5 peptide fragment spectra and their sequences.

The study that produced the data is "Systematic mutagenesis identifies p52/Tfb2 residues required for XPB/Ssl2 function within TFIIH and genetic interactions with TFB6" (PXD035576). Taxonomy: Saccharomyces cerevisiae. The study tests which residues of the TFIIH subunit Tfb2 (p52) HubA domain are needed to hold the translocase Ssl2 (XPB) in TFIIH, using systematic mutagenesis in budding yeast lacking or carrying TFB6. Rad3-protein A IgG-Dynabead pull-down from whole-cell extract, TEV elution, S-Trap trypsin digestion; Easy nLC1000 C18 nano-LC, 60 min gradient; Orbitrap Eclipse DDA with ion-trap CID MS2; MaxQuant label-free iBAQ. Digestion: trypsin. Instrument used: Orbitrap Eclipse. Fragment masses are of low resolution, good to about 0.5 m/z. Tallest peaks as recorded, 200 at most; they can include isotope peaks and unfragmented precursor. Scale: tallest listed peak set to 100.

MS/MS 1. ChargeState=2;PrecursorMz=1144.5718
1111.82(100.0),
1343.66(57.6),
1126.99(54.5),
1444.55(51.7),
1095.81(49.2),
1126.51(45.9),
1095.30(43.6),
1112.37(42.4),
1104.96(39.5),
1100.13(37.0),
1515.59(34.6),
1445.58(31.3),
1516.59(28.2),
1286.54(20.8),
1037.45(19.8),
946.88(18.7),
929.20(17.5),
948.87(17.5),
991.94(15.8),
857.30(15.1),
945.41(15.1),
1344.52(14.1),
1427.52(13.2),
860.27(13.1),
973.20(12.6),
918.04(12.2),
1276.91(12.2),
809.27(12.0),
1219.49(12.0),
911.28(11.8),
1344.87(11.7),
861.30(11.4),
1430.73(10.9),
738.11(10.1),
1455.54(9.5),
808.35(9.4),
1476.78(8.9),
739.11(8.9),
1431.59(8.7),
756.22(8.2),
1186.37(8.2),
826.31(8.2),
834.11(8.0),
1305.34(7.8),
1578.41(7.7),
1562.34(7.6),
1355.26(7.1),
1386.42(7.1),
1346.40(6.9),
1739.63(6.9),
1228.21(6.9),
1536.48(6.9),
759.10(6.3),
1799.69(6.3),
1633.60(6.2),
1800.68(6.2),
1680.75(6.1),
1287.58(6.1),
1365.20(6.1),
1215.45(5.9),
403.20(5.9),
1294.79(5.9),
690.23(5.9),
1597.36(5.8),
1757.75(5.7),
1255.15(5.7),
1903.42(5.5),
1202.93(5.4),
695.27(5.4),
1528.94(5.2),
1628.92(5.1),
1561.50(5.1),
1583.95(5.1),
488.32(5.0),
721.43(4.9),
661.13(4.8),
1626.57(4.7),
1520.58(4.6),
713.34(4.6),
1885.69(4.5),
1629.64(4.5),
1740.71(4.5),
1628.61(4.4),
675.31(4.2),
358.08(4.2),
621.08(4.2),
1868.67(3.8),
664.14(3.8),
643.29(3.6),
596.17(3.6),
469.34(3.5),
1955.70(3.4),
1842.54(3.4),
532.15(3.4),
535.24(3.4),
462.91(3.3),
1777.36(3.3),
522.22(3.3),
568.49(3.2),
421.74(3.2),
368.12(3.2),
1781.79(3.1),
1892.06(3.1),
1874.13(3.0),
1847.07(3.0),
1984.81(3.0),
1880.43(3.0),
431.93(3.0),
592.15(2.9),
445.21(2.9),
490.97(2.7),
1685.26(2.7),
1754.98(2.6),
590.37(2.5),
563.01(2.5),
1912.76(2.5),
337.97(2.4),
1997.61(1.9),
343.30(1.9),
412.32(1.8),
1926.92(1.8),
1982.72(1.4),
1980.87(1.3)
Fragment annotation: y3 (403.20) | y4 (532.15) | b7-NH3 (643.29) | b8-NH3 or y6-H2O (756.22) | b9-H2O (826.31) | b10 (945.41) | y19-H2O 2+ (991.94) | y11 (1286.54) | y11 M+1 (1287.58) | y12 (1343.66) | y12 M+1 (1344.52) | b15 (1427.52) | y13 (1444.55) | y13 M+1 (1445.58) | y14 (1515.59) | y14 M+1 (1516.59) | b17-NH3 (1626.57) | y15 (1628.61) | b18-NH3 (1739.63) | b18-NH3 M+1 (1740.71) | y17-H2O (1781.79) | y17 (1799.69) | y17 M+1 (1800.68) | b19-NH3 (1868.67) | b19 (1885.69)
Possible sequences:
#1 SSISNGNLATGPNLTSEIEDLR, 0.90
Theoretical neutral mass: 2287.1292 Da
Precursor mass error: -0.1 ppm
Measured neutral mass: 2287.129 Da

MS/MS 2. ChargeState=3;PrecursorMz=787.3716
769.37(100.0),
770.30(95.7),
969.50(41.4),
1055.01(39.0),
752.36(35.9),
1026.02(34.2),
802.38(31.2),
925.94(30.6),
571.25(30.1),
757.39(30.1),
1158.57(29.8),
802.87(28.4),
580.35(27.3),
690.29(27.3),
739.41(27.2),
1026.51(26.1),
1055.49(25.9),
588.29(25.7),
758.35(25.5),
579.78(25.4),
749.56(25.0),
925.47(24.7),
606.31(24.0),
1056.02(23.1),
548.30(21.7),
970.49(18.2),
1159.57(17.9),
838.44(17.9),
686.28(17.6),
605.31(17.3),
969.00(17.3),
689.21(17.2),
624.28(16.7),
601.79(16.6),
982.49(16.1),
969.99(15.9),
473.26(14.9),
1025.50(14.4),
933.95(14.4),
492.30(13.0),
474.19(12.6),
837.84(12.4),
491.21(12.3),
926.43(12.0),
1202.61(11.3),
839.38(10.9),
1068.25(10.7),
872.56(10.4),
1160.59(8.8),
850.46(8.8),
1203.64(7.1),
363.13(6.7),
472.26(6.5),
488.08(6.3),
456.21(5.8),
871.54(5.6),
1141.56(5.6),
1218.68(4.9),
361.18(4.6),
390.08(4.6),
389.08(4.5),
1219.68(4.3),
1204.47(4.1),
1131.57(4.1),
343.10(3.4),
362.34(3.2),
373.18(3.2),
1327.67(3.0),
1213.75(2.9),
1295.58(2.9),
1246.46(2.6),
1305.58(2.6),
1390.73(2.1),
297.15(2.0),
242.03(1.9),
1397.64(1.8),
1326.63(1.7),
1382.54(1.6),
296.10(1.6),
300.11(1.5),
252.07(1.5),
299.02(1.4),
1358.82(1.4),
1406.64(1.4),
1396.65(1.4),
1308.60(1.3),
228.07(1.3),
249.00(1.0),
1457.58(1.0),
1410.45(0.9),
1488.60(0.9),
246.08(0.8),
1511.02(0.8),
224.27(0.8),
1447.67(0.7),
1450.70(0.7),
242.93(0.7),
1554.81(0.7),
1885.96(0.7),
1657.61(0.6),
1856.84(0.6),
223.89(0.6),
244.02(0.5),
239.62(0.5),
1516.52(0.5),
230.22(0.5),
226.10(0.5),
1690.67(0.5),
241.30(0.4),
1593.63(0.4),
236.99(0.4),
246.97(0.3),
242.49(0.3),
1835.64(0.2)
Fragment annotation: y3 (363.13) | y10-H2O 2+ or y10-NH3 2+ (571.25) | y10 2+ (579.78) | b11 2+ (601.79) | b6 (686.28) | b7-H2O (739.41) | b7 (757.39) | y14 2+ (802.38) | y15 2+ (837.84) | b17-H2O 2+ (933.95) | b10 (1055.49) | y10-NH3 (1141.56) | y10 (1158.57) | y10 M+1 (1159.57) | b11 (1202.61) | b11 M+1 (1203.64) | y11 (1305.58)
Possible sequences:
#1 NITNDQAPSNFPENLNDLSEK, 0.90
Theoretical neutral mass: 2359.0928 Da
Precursor mass error: +0.1 ppm
Measured neutral mass: 2359.093 Da

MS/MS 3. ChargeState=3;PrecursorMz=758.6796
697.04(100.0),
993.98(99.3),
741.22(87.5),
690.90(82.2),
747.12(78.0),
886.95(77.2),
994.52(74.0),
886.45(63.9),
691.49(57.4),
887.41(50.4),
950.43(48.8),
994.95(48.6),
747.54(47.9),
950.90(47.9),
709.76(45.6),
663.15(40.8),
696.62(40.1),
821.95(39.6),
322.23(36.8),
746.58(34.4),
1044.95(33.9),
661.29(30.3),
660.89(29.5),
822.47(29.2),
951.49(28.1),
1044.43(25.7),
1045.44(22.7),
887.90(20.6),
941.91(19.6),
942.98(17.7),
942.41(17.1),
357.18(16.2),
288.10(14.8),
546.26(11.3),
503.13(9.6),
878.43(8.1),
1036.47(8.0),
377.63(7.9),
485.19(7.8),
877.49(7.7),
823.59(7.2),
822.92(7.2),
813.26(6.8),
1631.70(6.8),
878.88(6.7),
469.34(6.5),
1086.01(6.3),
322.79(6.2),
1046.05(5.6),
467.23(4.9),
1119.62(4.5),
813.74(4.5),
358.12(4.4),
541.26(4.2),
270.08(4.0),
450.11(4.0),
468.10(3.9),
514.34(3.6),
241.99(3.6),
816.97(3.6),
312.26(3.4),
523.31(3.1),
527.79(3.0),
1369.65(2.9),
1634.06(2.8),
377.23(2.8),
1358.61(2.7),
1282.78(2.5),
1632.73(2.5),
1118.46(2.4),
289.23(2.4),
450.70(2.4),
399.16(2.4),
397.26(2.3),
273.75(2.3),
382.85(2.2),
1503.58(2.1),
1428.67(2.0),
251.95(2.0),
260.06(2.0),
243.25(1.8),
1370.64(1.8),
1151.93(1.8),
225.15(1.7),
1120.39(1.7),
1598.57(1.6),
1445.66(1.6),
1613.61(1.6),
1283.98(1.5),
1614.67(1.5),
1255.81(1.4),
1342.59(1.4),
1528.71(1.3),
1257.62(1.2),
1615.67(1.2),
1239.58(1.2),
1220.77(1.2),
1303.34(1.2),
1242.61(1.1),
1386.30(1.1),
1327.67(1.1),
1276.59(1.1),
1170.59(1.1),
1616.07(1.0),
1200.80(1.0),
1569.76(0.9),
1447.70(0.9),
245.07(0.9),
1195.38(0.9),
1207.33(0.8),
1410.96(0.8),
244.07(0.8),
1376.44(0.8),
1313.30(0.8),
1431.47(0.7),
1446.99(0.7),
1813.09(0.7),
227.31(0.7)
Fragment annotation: b3-H2O (270.08) | y4 2+ (273.75) | b3 (288.10) | y2 (312.26) | y5 2+ (322.23) | b4-H2O (357.18) | b4-H2O M+1 (358.12) | b5-H2O (485.19) | b5 (503.13) | y8 2+ (514.34) | y4 (546.26) | y17 3+ (663.15) | y18 3+ (697.04) | y14 2+ (821.95) | y15-H2O 2+ (877.49) | y15 2+ (886.45) | y16-NH3 2+ or y16-H2O 2+ (941.91) | y16 2+ (950.43) | y17 2+ (993.98) | y18 2+ (1044.95) | b11 (1119.62) | b13-NH3 (1358.61) | b14 (1503.58) | b15 (1631.70) | b15 M+1 (1632.73)
Possible sequences:
#1 DATSQENGQSTQQQQPPHHR, 0.99
Theoretical neutral mass: 2273.0169 Da
Precursor mass error: +0.0 ppm
Measured neutral mass: 2273.017 Da

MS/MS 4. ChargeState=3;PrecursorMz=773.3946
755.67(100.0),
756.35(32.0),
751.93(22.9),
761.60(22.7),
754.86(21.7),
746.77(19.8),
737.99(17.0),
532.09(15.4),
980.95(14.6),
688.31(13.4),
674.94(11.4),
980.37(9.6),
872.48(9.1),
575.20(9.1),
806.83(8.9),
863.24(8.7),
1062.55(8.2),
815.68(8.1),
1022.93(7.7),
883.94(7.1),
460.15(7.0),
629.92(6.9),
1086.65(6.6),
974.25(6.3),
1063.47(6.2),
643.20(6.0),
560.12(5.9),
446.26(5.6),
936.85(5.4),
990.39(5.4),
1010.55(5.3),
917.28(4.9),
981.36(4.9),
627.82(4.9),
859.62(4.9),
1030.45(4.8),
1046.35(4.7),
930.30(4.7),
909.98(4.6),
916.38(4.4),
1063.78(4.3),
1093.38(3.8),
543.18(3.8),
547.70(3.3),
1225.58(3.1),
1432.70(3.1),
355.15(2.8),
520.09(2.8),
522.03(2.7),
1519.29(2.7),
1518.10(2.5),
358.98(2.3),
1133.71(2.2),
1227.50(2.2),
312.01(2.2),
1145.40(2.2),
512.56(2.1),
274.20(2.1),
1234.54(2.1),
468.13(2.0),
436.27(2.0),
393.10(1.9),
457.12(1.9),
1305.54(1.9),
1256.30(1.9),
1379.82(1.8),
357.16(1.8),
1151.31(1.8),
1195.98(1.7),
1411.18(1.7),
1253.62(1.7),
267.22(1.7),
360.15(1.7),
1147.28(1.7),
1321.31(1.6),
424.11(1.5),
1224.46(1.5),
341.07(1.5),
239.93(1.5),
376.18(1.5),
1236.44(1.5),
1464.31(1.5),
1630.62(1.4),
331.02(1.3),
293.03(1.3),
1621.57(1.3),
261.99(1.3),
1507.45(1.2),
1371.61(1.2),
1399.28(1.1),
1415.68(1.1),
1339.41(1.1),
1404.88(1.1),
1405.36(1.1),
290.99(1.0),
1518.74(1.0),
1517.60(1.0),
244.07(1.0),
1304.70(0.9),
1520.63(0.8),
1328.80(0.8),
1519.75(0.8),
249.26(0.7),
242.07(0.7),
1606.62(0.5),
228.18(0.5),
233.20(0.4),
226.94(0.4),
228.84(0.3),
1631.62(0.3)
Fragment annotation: b4 (355.15) | y4 (446.26) | b5 (468.13) | b10 2+ (532.09) | y5-NH3 (543.18) | y5 (560.12) | y6 (688.31) | y12 2+ (751.93) | b14-H2O 2+ (806.83) | b14 2+ (815.68) | y8 (930.30) | b17 2+ (980.95) | b10 (1062.55) | b10 M+1 (1063.47) | b19 2+ (1086.65) | y9 (1093.38) | b11 (1225.58)
Possible sequences:
#1 LGLALNFSVFYYEIQNSPDK, 0.90
Theoretical neutral mass: 2317.1630 Da
Precursor mass error: -0.5 ppm
Measured neutral mass: 2317.162 Da

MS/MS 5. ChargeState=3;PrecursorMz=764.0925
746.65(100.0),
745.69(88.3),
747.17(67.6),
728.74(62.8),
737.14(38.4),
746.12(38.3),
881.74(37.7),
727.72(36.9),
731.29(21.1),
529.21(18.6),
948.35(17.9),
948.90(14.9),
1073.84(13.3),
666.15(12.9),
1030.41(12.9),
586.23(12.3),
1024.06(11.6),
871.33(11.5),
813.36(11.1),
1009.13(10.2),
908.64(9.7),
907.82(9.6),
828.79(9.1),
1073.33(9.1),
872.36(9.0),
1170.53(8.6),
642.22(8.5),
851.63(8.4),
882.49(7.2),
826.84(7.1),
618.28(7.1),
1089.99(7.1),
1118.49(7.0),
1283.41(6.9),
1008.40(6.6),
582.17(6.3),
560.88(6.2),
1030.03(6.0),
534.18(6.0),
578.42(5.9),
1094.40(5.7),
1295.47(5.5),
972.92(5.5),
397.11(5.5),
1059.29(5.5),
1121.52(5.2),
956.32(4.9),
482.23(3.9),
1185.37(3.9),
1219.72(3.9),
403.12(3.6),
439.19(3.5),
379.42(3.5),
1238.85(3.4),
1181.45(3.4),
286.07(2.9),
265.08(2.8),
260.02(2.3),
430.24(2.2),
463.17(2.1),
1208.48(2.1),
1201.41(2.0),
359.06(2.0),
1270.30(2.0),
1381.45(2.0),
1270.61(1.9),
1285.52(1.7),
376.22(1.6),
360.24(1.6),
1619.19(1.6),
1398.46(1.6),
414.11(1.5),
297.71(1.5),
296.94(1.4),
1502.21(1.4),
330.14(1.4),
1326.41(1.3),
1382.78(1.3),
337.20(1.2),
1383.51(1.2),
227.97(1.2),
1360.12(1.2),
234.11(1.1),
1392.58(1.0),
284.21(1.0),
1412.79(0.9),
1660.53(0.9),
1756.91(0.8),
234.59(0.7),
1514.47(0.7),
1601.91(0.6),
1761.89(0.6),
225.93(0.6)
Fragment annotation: y5 2+ (265.08) | a4 (397.11) | y5 (529.21) | b11 2+ (560.88) | y11 2+ (586.23) | y6 (642.22) | b6 (666.15) | y16 2+ (813.36) | y8 (871.33) | b17 2+ (881.74) | y19-H2O 2+ (972.92) | y20-H2O 2+ (1030.41) | y11 (1170.53) | b12 (1219.72) | b17 (1761.89)
Possible sequences:
#1 LVDPQLIANGVVSLDNLPGVEK, 0.90
Theoretical neutral mass: 2289.2580 Da
Precursor mass error: -1.0 ppm
Measured neutral mass: 2289.256 Da